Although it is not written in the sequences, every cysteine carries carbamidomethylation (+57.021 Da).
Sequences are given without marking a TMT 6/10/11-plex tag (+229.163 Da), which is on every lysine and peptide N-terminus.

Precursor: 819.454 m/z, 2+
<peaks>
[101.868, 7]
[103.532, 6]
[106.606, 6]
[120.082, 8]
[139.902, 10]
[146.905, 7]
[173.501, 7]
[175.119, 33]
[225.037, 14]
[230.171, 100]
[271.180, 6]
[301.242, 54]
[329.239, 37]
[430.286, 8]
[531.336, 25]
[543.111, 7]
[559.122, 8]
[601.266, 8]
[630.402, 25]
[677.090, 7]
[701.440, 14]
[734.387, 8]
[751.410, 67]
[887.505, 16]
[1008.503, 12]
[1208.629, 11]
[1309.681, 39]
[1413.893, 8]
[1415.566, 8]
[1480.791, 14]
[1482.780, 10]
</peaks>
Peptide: VTTVAADQSFTIR (0.99)
Modifications: only the fixed ones
Elemental formula: C69[13C]4H121N18[15N]O23
Theoretical neutral mass: 1636.8987 Da
Explained intensity: 77%
Bonds covered: 7 of 12
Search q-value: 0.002
Protein: Ephrin type-A receptor 1 (EPHA1, P21709)
Protein's organism: Homo sapiens
Precursor neutral mass: 1636.893 Da
Stretches of unproven order: A6-D7, Q8-I12
What each peak is:
120.082 immonium F
175.119 y1
230.171 whole tag
271.180 y2-NH3
301.242 a1
329.239 b1
430.286 b2
531.336 b3
630.402 b4
701.440 b5
734.387 y6-NH3
751.410 y6
887.505 b7
1208.629 y11
1309.681 y12

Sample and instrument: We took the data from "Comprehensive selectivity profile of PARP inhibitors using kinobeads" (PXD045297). The sample material stems from Homo sapiens. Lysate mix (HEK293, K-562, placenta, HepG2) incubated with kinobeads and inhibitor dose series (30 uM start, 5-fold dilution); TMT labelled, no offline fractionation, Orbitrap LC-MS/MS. Experimental condition: material: lysate mix of HEK293, K-562, HepG2 cells and placenta; method: kinobeads pull-down, TMT labelled. The digest was prepared with trypsin.